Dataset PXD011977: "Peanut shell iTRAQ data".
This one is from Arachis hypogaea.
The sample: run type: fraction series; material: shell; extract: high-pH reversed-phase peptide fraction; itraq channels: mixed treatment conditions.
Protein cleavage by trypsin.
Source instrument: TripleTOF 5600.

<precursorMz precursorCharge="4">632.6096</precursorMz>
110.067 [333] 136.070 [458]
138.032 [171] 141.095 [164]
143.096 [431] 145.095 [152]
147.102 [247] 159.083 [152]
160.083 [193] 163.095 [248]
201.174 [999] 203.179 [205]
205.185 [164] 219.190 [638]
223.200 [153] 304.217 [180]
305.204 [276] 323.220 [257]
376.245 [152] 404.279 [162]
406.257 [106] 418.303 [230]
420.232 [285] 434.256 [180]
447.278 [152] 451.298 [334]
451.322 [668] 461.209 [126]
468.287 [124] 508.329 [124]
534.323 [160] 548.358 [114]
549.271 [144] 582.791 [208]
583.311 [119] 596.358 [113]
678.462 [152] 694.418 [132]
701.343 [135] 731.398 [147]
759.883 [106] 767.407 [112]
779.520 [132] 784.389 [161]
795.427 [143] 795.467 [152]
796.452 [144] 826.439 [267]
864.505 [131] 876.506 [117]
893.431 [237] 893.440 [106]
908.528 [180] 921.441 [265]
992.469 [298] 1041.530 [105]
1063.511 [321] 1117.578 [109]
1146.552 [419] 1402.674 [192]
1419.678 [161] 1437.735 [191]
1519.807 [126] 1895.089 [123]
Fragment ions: 420.232 -> b1, 451.322 -> y1, 582.791 -> b9++, 583.311 -> b2, 678.462 -> y3, 759.883 -> b13-H2O++, 784.389 -> b5, 795.467 -> y13-NH3++, 921.441 -> b6, 992.469 -> b7, 1063.511 -> b8, 1146.552 -> b9-H2O, 1419.678 -> b12-H2O
ID: (itraq8)-DYSGGHAATVSSVLVTNLK(itraq8), very likely, 90%
Modifications: an iTRAQ 8-plex tag on the N-terminus and an iTRAQ 8-plex tag on K19
Calculated mass: 2526.3903 Da
Precursor mass error: +7.5 ppm
Explained intensity: 24%
Backbone bonds with an ion: 9 of 18
Protein: Maf-like protein (Ahy_A03g010149, A0A445DLB3)
Protein positions: 109-127
Taxon: Arachis hypogaea
Precursor neutral mass: 2526.409 Da